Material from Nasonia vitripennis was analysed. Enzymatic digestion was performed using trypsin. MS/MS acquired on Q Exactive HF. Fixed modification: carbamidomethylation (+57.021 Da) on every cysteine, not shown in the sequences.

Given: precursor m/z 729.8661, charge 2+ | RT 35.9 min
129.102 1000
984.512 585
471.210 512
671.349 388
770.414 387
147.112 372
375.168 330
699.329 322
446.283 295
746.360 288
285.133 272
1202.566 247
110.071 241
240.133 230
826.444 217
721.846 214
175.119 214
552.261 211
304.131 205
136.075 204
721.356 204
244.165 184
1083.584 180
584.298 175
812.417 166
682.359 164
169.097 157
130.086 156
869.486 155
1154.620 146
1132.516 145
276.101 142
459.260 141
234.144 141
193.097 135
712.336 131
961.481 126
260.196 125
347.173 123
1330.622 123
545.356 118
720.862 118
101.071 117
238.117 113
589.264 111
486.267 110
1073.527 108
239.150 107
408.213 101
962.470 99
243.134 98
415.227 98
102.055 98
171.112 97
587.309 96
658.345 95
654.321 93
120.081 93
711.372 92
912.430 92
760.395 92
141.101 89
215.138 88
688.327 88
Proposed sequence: KQENFIFGSSSSK [firm, 99%]
Modifications: none; Chemical formula: C64H99N17O22; Error: +1.8 ppm; Organism: Nasonia vitripennis; Precursor neutral mass: 1457.718 Da; Stretches of unproven order: N4-F5, G8-S9
Peaks accounted for: 147.112 [y1]; 234.144 [y2]; 408.213 [y4]; 552.261 [y6]; 699.329 [y7]; 812.417 [y8]; 1073.527 [y10]; 1202.566 [y11]; 1330.622 [y12]; 760.395 [b6]; 129.102 [y1-H2O]; 130.086 [y1-NH3]; 239.150 [b2-H2O]; 240.133 [b2-NH3]; 720.862 [precursor-H2O(2+)]; 721.356 [precursor-NH3(2+)]; 101.071 [Imm-Q]; 102.055 [Imm-E]; 120.081 [Imm-F]